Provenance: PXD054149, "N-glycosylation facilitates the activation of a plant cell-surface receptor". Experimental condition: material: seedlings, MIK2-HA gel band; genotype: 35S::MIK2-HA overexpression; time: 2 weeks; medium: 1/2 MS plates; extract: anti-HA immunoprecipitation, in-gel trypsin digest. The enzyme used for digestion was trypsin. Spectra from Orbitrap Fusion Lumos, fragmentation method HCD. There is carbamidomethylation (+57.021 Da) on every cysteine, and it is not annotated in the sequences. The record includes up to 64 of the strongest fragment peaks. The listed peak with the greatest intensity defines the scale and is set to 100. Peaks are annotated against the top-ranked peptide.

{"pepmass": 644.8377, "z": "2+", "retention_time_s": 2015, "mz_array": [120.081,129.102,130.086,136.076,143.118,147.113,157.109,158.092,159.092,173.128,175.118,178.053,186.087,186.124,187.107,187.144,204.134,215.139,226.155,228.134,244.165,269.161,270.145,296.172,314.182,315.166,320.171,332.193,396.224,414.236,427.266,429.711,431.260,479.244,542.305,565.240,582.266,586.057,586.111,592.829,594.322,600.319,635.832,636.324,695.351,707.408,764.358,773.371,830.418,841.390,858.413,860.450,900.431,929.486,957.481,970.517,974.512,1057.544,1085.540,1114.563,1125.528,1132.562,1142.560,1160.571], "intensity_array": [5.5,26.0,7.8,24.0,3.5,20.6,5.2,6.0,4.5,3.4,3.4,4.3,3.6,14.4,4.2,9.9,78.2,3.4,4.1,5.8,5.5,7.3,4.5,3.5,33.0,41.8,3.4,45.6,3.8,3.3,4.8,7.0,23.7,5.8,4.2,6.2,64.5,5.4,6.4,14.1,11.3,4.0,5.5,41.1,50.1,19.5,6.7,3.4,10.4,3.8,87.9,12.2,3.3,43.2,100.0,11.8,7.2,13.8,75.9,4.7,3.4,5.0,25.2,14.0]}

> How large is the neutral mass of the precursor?
1287.661 Da, from (m/z − 1.00728) × 2.

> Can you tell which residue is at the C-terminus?
That is lysine (K).

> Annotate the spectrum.
- 147.113: y1 +K
- 204.134: y2 +G
- 332.193: y3 +Q
- 431.260: y4 +V
- 594.322: y5 +Y
- 707.408: y6 +I
- 1132.562: y9 +YFD
- 320.171: b2 +RY
- 582.266: b4 +FD
- 695.351: b5 +I
- 858.413: b6 +Y
- 429.711: b6++
- 957.481: b7 +V
- 479.244: b7++
- 1085.540: b8 +Q
- 1142.560: b9 +G
- 129.102: y1-H2O
- 130.086: y1-NH3
- 186.124: y2-H2O
- 187.107: y2-NH3
- 314.182: y3-H2O
- 315.166: y3-NH3
- 414.236: y4-NH3
- 1114.563: y9-H2O
- 565.240: b4-NH3
- 841.390: b6-NH3
- 1125.528: b9-NH3
- 830.418: a6
- 929.486: a7
- 1057.544: a8
- 635.832: precursor-H2O++
- 636.324: precursor-NH3++
- 158.092: internal QG-CO
- 186.087: internal QG
- 228.134: internal VQ
- 120.081: imm(F)
- 136.076: imm(Y)

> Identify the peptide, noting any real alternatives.
1) RYFDIYVQGK (high)

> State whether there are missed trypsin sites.
No cut occurred after R1, so the count is 1.

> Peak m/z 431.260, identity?
At m/z 431.260: y4, corresponding to the last 4 residues (VQGK), charge 1+.